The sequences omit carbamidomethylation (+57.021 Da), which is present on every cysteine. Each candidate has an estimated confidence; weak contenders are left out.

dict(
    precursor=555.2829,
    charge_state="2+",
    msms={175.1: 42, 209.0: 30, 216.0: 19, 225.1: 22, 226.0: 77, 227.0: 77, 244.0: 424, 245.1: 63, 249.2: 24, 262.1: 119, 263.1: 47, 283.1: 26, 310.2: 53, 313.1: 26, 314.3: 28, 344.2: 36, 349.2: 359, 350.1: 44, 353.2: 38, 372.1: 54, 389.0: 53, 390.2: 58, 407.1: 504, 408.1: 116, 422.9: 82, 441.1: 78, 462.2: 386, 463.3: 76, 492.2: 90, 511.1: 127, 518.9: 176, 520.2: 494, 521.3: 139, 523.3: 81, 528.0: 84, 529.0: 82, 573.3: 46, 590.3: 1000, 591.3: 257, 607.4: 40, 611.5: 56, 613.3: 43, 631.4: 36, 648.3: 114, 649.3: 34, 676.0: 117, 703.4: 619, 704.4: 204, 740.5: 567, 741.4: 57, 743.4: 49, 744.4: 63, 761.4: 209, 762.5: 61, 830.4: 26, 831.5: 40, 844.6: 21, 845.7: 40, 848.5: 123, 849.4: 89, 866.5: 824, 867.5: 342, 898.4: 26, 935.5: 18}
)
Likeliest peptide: DQYIQLSSR, confident, 99%
Mods: none; Formula: C47H76N14O17; Calculated monoisotopic mass: 1108.5513 Da; Explained intensity: 75%; Backbone bonds with an ion: 7 of 8; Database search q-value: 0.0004; Neutral mass: 1108.551 Da; Order not fixed by the main ion series: D1-Q2
Labelled peaks: 175.1 -> y1, 216.0 -> a2, 226.0 -> b2-H2O, 227.0 -> b2-NH3, 244.0 -> b2, 262.1 -> y2, 349.2 -> y3, 350.1 -> y3 iso1, 389.0 -> b3-H2O, 390.2 -> b3-NH3, 407.1 -> b3, 408.1 -> b3 iso1, 462.2 -> y4, 463.3 -> y4 iso1, 520.2 -> b4, 521.3 -> b4 iso1, 573.3 -> y5-NH3, 590.3 -> y5, 591.3 -> y5 iso1, 648.3 -> b5, 649.3 -> b5 iso1, 703.4 -> y6, 704.4 -> y6 iso1, 743.4 -> b6-H2O, 744.4 -> b6-NH3, 761.4 -> b6, 762.5 -> b6 iso1, 830.4 -> b7-H2O, 848.5 -> b7 or y7-H2O, 866.5 -> y7, 867.5 -> y7 iso1, 935.5 -> b8

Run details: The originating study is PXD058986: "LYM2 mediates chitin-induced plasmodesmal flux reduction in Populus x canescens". Taxonomy: Populus tremula x Populus alba. Proteins were cut into peptides with trypsin. Tandem mass spectra were obtained on LTQ Orbitrap Velos. Expect fragment mass errors of up to 0.5 m/z.